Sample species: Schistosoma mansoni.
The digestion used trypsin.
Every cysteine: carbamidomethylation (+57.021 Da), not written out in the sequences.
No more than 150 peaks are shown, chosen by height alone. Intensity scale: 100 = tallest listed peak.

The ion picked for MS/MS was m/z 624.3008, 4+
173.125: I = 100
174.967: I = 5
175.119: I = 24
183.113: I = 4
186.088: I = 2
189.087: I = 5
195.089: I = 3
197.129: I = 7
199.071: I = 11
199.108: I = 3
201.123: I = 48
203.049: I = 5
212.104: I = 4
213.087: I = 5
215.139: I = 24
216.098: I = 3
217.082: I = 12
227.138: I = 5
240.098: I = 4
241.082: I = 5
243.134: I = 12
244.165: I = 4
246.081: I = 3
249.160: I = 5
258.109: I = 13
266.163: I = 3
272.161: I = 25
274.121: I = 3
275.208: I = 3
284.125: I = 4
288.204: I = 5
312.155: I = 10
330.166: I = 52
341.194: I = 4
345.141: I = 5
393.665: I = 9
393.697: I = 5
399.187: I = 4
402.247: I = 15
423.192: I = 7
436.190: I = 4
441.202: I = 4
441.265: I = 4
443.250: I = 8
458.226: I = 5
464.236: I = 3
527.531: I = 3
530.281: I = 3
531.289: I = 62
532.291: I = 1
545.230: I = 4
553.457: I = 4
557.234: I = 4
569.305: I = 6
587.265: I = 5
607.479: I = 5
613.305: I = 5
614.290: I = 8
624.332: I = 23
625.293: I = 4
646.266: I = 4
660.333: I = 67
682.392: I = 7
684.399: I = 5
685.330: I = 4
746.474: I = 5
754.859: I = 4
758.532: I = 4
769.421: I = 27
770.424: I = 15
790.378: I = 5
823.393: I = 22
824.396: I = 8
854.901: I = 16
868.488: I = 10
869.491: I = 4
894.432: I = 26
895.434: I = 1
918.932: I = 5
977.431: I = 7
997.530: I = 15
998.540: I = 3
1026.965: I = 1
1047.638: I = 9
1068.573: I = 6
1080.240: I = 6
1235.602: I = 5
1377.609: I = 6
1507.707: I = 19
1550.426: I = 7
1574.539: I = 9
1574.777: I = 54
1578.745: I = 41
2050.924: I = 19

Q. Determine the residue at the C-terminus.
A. Arginine (R)

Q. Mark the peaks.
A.
y1	175.119
b2-H2O	183.113
b2	201.123
y2	288.204
b3-H2O	312.155
b3	330.166
internal SEQ	345.141
y3	402.247
b4	443.250
internal ISEQ	458.226
b5	530.281
y4	531.289
y4 isotope	532.291
y5	660.333
y6	823.393
y6 isotope	824.396
y7	894.432
y7 isotope	895.434
y12	1507.707
y13	1578.745

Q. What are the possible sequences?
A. SLEISEQEAAQREEAYEENIR
Probability: 0.99
Another precursor seems to contribute: TGLINGSGTAEVSLEVGHK, charge 3, m/z 623.66; its peaks: b3 272.161, y3 341.194, y5 569.305, y6 682.392, y7 769.421, y8 868.488, y9 997.530, y10 1068.573